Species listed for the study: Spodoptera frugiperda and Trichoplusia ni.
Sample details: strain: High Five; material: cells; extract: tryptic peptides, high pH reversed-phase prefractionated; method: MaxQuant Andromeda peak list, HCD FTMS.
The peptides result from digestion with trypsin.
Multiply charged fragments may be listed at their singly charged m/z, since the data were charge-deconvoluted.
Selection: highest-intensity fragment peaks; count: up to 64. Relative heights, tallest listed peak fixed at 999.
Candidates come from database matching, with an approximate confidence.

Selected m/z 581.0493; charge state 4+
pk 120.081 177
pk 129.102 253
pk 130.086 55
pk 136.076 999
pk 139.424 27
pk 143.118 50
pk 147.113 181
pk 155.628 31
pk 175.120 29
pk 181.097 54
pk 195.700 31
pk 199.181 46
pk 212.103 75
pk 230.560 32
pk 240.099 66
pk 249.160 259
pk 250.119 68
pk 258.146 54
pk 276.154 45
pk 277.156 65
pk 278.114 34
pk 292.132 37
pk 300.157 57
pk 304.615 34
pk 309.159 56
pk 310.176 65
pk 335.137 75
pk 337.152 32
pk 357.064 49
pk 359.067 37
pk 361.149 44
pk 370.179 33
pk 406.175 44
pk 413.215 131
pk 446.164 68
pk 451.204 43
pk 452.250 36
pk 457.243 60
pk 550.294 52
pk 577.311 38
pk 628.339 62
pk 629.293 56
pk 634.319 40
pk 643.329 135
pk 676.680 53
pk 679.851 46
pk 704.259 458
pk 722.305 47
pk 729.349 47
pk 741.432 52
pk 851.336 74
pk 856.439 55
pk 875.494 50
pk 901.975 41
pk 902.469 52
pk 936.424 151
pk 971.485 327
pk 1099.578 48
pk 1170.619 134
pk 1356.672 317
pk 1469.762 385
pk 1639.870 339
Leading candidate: LYQNYGILADAKDDISKHEK
Probability: 99%
Calculated monoisotopic mass: 2320.1699 Da | Intensity explained: 67% | Bond coverage: 15 of 19 | Order taken from the database: L1-Y2, Q3-N4, G6-I7, S16-K17
Marked peaks:
mz,ion
129.102,y1-H2O
130.086,y1-NH3
136.076,imm(Y)
147.113,y1
249.160,a2
250.119,int(NY-CO)
258.146,y2-H2O
276.154,y2
277.156,b2
278.114,int(NY)
292.132,int(YQ)
300.157,int(LAD)
335.137,int(NYG)
406.175,int(YQN)
413.215,y3
550.294,y9++
628.339,y5
634.319,y11-H2O++
643.329,y11++
722.305,b6-NH3
741.432,y6
856.439,y7
901.975,y16++
902.469,y16++ isotope
971.485,y8
1099.578,y9
1170.619,y10
1356.672,y12
1469.762,y13
1639.870,y15